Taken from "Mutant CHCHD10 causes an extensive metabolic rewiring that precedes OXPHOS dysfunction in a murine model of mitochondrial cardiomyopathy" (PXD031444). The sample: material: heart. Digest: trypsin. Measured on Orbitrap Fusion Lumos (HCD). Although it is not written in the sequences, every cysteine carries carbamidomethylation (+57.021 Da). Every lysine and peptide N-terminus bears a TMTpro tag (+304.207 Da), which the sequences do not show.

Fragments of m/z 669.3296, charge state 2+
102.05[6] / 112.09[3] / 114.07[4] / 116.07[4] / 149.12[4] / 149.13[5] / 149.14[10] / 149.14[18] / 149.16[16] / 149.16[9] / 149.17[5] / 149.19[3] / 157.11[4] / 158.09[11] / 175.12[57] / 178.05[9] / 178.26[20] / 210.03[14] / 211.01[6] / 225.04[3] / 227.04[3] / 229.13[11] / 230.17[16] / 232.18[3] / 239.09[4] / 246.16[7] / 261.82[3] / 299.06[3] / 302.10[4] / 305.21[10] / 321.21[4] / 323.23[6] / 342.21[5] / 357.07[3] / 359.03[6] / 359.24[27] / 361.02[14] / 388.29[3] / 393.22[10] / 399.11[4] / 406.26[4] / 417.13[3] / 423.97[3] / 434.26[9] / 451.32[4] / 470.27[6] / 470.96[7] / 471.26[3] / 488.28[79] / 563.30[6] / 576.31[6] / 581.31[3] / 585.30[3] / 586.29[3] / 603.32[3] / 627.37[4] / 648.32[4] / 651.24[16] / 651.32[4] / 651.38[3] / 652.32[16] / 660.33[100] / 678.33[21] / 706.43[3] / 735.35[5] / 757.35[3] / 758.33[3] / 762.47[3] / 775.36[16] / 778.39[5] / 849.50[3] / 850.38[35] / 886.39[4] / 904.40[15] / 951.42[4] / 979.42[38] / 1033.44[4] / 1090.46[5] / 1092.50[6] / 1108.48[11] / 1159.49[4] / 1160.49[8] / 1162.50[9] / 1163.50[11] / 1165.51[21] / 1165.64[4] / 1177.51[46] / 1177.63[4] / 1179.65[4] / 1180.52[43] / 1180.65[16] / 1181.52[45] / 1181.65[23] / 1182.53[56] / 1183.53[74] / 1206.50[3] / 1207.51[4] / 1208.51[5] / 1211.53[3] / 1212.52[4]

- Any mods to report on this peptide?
  Modifications to report: none.

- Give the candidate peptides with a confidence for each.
  EEDGDELAR
Confidence: 99%

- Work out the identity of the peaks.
  - 175.12: y1
- 246.16: y2
- 359.24: y3
- 488.28: y4
- 603.32: y5
- 660.33: y6
- 775.36: y7
- 904.40: y8
- 434.26: b1
- 563.30: b2
- 678.33: b3
- 735.35: b4
- 850.38: b5
- 979.42: b6
- 1092.50: b7
- 157.11: y1-H2O
- 158.09: y1-NH3
- 229.13: y2-NH3
- 342.21: y3-NH3
- 470.27: y4-H2O
- 471.26: y4-NH3
- 585.30: y5-H2O
- 586.29: y5-NH3
- 757.35: y7-H2O
- 758.33: y7-NH3
- 886.39: y8-H2O
- 406.26: a1
- 951.42: a6
- 302.10: internal EDG
- 417.13: internal EDGD
- 102.05: imm E
- 112.09: imm R-NH3
- 305.21: whole tag

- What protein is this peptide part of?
  Oxygen-dependent coproporphyrinogen-III oxidase, mitochondrial (Cpox, P36552), residues 106 to 114.

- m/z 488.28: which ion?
  The ion y4 gives the peak at m/z 488.28; it corresponds to the last 4 residues (ELAR), charge 1+.

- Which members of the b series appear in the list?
  b1, b2, b3, b4, b5, b6 and b7.